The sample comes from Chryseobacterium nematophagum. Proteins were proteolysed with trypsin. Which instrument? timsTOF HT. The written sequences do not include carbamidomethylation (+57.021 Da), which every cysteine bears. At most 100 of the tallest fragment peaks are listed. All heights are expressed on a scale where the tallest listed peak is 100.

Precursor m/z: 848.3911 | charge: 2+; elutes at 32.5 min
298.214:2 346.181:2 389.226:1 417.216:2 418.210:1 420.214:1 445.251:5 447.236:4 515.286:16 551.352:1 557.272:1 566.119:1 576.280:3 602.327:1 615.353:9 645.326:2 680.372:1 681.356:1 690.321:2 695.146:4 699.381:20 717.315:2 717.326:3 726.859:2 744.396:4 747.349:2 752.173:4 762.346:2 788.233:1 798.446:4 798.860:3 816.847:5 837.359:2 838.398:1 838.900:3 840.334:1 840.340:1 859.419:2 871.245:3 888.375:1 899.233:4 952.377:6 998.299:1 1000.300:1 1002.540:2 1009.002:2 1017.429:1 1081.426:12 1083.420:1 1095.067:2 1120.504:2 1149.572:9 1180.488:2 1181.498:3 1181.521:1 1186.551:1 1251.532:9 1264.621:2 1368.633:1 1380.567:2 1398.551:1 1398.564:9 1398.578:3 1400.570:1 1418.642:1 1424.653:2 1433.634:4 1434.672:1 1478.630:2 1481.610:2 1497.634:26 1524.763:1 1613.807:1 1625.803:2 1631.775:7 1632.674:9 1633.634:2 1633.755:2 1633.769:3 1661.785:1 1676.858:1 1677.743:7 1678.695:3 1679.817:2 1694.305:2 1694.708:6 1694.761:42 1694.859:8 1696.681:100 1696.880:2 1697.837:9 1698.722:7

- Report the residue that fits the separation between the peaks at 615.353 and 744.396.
  A difference of 129.043 is observed; it matches glutamate (E), residue mass 129.043.

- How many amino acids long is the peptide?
  Residues: 14.

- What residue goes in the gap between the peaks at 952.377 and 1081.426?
  A residue mass of 129.043, that of glutamate (E), matches the observed gap of 129.049.

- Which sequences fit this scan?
  VVVM(ox)AVEDM(ox)NEWNK, probability 99%

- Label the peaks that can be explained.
  b3 (298.214); int(VVM(ox)) (346.181); int(VVM(ox)A) (417.216); b4 (445.251); y3 (447.236); b6-CH4SO (551.352); y4 (576.280); b6 (615.353); y5 (690.321); b7 (744.396); y13^2 (798.860); y6 (837.359); b8 (859.419); y7 (952.377); y8-CH4SO (1017.429); y8 (1081.426); b10 (1120.504); y9 (1180.488); y9 isotope (1181.498); y10 (1251.532); y11-H2O (1380.567); y11 (1398.564); y12-CH4SO (1433.634); y12 (1497.634)

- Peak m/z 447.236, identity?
  At m/z 447.236 the ion is y3, which denotes the last 3 residues (WNK), charge 1+.

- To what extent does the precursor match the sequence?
  +1.9 ppm, based on a calculated m/z of 848.3895.

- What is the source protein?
  OmpA family protein (D1632_04170, A0A3M7LHT4), residues 452 to 465.